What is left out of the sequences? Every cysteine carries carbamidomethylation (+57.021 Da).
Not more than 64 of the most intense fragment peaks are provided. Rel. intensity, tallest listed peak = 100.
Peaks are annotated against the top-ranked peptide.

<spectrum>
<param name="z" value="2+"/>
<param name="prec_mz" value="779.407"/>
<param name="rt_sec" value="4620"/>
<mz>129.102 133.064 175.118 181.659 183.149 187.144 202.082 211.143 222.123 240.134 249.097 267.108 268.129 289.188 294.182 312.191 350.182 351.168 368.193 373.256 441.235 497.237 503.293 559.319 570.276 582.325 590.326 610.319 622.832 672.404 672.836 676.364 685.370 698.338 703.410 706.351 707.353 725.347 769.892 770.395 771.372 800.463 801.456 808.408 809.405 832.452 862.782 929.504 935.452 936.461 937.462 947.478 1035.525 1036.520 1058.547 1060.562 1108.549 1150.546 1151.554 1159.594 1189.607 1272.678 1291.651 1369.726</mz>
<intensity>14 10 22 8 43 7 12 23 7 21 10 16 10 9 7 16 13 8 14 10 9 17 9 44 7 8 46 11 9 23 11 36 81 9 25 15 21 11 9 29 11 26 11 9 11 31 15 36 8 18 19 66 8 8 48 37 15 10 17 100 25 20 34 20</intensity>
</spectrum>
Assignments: 175.118: y1 +R, 373.256: y3 +VV, 559.319: y5 +GE, 672.404: y6 +I, 800.463: y7 +Q, 929.504: y8 +E, 1058.547: y9 +E, 1159.594: y10 +T, 1272.678: y11 +L, 1369.726: y12 +P, 685.370: y12^2, 676.364: y12-18^2, 268.129: b3-18, 294.182: internal-TPL-18, 312.191: internal-TPL, 441.235: internal-PLTE, 570.276: internal-PLTEE, 698.338: internal-PLTEEQ
Best candidate: STPLTEEQIGEVVR - almost certain
Elemental formula: C66H112N18O25
Calculated mass: 1556.8046 Da
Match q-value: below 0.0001
From protein: Conserved protein (Rv3046c, I6YF16)
Protein's organism: Mycobacterium tuberculosis
Observed mass: 1556.799 Da
Order taken from the database: S1-T2, G10-E11

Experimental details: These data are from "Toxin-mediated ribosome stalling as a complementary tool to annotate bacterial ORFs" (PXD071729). Taxonomy: Mycobacterium tuberculosis H37Rv. Cleaved with trypsin. The spectra were recorded on Orbitrap Eclipse.